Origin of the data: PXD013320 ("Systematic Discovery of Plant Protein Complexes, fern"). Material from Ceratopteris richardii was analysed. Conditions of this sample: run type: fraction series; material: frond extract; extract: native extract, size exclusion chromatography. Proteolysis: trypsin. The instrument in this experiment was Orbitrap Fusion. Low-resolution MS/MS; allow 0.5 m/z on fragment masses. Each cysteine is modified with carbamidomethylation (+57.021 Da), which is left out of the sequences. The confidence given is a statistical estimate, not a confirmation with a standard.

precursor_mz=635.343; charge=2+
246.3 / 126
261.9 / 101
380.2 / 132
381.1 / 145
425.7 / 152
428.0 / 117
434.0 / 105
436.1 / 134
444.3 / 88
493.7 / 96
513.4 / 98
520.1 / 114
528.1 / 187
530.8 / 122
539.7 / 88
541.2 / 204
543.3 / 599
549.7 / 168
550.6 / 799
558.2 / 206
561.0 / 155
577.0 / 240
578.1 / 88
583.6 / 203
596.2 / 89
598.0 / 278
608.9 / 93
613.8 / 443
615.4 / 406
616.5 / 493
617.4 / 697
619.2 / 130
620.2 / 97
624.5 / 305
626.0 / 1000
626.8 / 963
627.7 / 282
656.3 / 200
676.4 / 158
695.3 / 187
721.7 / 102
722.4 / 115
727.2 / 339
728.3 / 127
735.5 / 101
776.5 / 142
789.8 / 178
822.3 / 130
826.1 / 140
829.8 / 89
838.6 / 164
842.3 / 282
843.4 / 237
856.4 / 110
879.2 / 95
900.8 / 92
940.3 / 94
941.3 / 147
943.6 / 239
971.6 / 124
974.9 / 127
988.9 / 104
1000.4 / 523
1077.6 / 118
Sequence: AVVGTDAPDVAVR
Confidence: 0.99
Mods: none
Chemical formula: C54H92N16O19
Calculated mass: 1268.6725 Da
Cleavages seen: 6 of 12
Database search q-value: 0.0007
Protein match: AB hydrolase-1 domain-containing protein (KP509_25G039400, A0A8T2RPL1)
Residues: 171-183
Organism: Ceratopteris richardii
Neutral mass: 1268.671 Da
Assigned peaks: 444.3 is y4, 656.3 is y6, 727.2 is y7, 842.3 is y8, 1000.4 is y10, 550.6 is y11^2, 428.0 is b5, 543.3 is b6, 596.2 is b7-H2O, 1077.6 is b12-H2O, 541.2 is y5-H2O or y11-H2O^2, 626.0 is parent-H2O^2, 728.3 is y7 iso1